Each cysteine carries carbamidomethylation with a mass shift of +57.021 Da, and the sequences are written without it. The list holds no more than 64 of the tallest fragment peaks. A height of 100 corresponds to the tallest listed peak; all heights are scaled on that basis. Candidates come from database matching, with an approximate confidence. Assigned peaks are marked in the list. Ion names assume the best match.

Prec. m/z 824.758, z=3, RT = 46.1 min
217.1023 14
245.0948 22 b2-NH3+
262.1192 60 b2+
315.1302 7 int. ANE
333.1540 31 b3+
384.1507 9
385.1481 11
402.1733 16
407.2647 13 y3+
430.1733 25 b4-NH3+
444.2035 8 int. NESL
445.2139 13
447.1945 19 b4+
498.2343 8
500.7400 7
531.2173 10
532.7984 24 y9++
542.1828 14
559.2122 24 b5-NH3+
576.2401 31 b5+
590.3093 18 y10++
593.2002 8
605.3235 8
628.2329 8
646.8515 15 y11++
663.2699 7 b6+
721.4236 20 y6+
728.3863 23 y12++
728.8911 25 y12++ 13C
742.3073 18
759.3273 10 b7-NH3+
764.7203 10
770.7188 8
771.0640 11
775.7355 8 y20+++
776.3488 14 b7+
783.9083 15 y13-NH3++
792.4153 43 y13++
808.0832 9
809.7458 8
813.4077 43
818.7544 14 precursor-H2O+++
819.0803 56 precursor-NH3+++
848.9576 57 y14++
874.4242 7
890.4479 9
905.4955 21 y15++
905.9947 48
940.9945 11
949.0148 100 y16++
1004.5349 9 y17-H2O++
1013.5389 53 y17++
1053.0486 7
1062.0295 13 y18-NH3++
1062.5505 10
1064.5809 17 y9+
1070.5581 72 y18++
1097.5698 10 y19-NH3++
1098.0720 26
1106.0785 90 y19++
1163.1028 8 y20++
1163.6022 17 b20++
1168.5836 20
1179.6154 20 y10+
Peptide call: FNANESLIQYIDTEIDKAFIK
Estimated probability: 50%
Lower-ranked matches: FNANESLIQYIDTELDKAFIK 50%
Precursor neutral mass: 2471.252 Da

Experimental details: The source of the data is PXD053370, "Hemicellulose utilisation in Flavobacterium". The material is from Flavobacterium sp. F52. Conditions of this sample: strain: DSM2064 (UW101); material: whole cells; medium: minimal A medium with xyloglucan. Digested with trypsin. The mass spectrometer used for acquisition was Orbitrap Fusion.